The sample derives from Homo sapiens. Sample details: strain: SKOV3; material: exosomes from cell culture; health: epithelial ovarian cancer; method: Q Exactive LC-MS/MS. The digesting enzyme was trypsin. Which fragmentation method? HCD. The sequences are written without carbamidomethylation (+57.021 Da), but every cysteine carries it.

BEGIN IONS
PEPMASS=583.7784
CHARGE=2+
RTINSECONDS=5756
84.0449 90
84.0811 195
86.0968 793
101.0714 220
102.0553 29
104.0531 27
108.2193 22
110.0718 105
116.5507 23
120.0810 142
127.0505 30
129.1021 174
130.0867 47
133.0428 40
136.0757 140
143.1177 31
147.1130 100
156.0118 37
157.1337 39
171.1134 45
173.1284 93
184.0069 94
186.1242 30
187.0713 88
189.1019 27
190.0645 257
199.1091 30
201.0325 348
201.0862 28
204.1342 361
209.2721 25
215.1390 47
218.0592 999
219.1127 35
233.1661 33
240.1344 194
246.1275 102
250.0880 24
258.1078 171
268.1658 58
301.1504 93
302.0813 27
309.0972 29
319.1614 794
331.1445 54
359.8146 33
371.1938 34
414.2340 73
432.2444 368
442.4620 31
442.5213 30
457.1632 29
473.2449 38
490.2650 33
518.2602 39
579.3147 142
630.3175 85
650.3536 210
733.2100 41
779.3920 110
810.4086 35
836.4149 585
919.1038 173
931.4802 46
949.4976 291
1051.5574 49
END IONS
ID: GCLGEAFLN[Deamidated]GK
Confidence in the match: near certain
Modified residues: deamidation on N9 | Calculated monoisotopic mass: 1165.5438 Da | Error: -1.3 ppm | Matched intensity: 73% | Cleavages seen: 9 of 10 | Observed mass: 1165.542 Da | Residues whose order the peaks leave open: G1-C2
Annotated peaks:
* 218.0592 = b2
* 319.1614 = y3
* 86.0968 = immonium L/I
* 836.4149 = y8
* 432.2444 = y4
* 204.1342 = y2
* 949.4976 = y9
* 190.0645 = a2
* 650.3536 = y6
* 84.0811 = immonium K-NH3
* 129.1021 = y1-H2O
* 258.1078 = internal GEA
* 120.0810 = immonium F
* 579.3147 = y5
* 779.3920 = y7
* 147.1130 = y1
* 301.1504 = y3-H2O
* 84.0449 = immonium E-H2O
* 187.0713 = internal GE
* 414.2340 = y4-H2O
* 331.1445 = b3
* 130.0867 = y1-NH3
* 931.4802 = y9-H2O
* 171.1134 = internal LG
* 133.0428 = immonium C(cam)
* 219.1127 = internal AF
* 371.1938 = internal LGEA
* 143.1177 = internal LG-CO
* 186.1242 = y2-H2O
* 102.0553 = immonium E
* 201.0862 = internal EA